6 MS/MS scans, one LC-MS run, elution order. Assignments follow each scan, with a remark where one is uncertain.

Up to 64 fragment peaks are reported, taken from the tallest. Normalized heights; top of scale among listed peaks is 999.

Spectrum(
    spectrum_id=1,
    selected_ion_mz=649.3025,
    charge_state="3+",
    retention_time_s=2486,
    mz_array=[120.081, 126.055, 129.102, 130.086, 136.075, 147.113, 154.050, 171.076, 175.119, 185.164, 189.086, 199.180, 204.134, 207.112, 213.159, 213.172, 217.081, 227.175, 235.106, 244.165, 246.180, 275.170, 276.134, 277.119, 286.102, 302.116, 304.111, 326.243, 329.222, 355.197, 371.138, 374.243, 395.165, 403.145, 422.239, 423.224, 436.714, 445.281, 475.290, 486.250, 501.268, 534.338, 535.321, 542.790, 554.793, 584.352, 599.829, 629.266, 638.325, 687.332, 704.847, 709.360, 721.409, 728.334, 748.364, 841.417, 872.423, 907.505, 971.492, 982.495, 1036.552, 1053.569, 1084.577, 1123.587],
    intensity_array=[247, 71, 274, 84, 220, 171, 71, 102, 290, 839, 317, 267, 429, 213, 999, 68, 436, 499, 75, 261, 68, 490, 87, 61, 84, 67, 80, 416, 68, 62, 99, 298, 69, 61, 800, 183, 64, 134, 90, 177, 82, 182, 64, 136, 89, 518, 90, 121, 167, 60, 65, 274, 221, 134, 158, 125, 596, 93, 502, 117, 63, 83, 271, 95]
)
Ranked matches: {"SESFSNGNSESVHPALQR": "almost certain, 99%"}
Mass error: -3.5 ppm
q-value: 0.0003
Peak identities:
175.119	y1
584.352	y5
721.409	y6
907.505	y8
1036.552	y9
1123.587	y10
704.847	y13²⁺
748.364	y14²⁺
217.081	b2
304.111	b3
286.102	b3-H2O
189.086	a2
120.081	imm(F)

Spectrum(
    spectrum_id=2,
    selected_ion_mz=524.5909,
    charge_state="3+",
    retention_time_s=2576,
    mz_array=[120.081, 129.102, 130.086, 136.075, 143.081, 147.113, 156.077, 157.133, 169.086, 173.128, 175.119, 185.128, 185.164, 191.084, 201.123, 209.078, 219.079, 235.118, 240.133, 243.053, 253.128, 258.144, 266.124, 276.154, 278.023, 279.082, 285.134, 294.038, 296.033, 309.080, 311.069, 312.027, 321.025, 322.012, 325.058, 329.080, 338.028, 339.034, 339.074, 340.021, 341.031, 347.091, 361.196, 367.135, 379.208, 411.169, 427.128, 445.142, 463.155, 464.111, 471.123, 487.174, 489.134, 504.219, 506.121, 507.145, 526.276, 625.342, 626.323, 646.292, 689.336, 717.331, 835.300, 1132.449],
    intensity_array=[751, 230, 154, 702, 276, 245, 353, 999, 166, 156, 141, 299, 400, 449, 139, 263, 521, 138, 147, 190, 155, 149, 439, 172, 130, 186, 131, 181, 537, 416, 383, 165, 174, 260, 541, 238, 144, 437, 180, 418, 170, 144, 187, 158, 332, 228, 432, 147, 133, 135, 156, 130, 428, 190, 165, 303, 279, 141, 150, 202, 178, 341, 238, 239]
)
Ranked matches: {"HQLFQEYDNHIK": "more likely than not, 65%"}
Peak identities:
147.113	y1
626.323	y5
266.124	b2
379.208	b3
526.276	b4
129.102	y1-H2O
130.086	y1-NH3
361.196	b3-H2O
120.081	imm(F)
136.075	imm(Y)

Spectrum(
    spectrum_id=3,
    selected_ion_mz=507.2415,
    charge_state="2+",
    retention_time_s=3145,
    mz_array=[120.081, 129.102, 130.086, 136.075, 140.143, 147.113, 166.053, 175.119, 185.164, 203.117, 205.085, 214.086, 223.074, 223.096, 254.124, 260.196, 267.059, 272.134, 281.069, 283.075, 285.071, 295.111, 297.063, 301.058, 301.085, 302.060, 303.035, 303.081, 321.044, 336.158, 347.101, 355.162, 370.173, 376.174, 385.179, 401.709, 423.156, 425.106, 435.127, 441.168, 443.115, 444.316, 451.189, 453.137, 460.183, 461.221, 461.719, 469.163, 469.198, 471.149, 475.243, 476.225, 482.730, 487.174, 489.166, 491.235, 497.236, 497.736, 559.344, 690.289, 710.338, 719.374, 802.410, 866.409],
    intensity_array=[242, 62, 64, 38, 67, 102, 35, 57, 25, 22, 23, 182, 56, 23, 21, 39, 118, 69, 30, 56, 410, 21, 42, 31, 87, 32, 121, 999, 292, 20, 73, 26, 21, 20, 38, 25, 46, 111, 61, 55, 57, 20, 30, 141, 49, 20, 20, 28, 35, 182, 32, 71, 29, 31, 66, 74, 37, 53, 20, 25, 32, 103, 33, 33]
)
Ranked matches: {"FM[Oxidation]C[Carbamidomethyl]DALIK": "highly likely, 90%"}
Mass error: -3.7 ppm
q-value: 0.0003
Cleavage: one end was not made by the enzyme
Peak identities:
147.113	y1
260.196	y2
444.316	y4
559.344	y5
719.374	y6
866.409	y7
295.111	b2
129.102	y1-H2O
130.086	y1-NH3
802.410	y7-CH4SO
690.289	b6-CH4SO
475.243	p-CH4SO²⁺
120.081	imm(F)

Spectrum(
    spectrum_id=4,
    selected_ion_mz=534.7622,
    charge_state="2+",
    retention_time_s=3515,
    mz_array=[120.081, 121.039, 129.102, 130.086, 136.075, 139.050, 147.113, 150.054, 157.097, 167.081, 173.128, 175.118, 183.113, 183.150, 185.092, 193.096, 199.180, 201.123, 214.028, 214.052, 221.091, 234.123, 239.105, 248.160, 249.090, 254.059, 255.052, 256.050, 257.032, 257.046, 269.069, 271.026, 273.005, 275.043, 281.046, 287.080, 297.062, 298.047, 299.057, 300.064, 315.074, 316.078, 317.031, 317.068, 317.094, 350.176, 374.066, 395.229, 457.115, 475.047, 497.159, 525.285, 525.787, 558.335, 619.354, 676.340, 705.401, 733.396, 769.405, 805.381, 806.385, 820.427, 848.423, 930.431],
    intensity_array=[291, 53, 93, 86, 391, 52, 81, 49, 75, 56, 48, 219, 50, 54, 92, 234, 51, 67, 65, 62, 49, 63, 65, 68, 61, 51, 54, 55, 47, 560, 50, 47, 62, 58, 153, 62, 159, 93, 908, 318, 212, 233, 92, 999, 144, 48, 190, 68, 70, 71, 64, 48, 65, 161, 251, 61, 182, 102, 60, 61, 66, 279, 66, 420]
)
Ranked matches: {"TM[Oxidation]DFGLNVR": "about even, 60%"}
Peak identities:
175.118	y1
558.335	y5
705.401	y6
820.427	y7
249.090	b2
185.092	b2-CH4SO
120.081	imm(F)

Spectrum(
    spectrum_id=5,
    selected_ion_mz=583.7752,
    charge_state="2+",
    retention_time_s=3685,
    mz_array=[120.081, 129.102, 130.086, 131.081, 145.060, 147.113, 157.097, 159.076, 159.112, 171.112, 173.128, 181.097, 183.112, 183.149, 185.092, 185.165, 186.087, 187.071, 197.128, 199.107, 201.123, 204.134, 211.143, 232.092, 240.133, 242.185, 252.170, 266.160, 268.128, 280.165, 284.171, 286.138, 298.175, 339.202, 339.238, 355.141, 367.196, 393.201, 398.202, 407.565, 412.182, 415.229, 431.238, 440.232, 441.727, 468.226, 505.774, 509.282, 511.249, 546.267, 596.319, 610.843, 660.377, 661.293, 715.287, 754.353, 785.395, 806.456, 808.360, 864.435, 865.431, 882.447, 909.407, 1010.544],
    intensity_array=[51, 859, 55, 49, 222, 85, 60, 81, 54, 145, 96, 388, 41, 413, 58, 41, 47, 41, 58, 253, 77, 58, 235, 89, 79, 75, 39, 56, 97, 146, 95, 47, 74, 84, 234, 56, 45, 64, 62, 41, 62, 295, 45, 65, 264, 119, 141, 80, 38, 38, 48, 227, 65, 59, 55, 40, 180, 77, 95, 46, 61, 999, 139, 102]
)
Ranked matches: {"ASVTFDDFHK": "highly likely, 90%"}
Mass error: -3.9 ppm
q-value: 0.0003
Cleavage: one end was not made by the enzyme
Peak identities:
147.113	y1
284.171	y2
431.238	y3
546.267	y4
661.293	y5
808.360	y6
909.407	y7
159.076	b2
129.102	y1-H2O
130.086	y1-NH3
266.160	y2-H2O
240.133	b3-H2O
131.081	a2
120.081	imm(F)

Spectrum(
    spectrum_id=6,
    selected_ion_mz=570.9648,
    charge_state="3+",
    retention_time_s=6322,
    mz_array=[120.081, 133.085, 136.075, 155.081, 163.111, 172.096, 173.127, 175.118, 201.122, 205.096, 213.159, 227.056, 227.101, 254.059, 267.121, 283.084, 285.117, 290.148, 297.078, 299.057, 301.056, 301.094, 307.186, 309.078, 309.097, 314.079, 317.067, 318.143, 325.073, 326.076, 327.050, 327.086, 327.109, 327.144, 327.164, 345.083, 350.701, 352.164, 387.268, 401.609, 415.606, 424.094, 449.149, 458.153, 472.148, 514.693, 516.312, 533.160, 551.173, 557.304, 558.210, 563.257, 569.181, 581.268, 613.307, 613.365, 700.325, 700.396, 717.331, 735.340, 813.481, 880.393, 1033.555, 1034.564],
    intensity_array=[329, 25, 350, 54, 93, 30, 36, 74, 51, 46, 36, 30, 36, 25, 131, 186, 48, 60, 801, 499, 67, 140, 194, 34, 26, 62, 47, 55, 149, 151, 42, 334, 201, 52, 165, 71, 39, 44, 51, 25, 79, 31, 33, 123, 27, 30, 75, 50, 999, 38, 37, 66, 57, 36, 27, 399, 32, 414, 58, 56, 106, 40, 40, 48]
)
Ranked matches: {"FGFAGTPGYLSPEVLR": "almost certain, 99%"}
Mass error: -3.0 ppm
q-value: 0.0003
Cleavage: one end was not made by the enzyme
Peak identities:
175.118	y1
387.268	y3
516.312	y4
613.365	y5
307.186	y5²⁺
700.396	y6
350.701	y6²⁺
813.481	y7
1033.555	y9
205.096	b2
352.164	b3
581.268	b6
735.340	b8
557.304	y10-NH3²⁺
563.257	b6-H2O
717.331	b8-H2O
880.393	b9-H2O
318.143	internal-PGY
327.164	internal-AGTP
120.081	imm(F)
136.075	imm(Y)
1034.564	y9 isotope

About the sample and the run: This sample is of Homo sapiens origin. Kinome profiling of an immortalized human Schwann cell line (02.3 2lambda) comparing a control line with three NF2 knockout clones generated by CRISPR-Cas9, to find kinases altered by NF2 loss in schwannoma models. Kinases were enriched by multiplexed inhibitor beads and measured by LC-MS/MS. Digested with trypsin. Data were collected with HCD fragmentation on Q Exactive HF.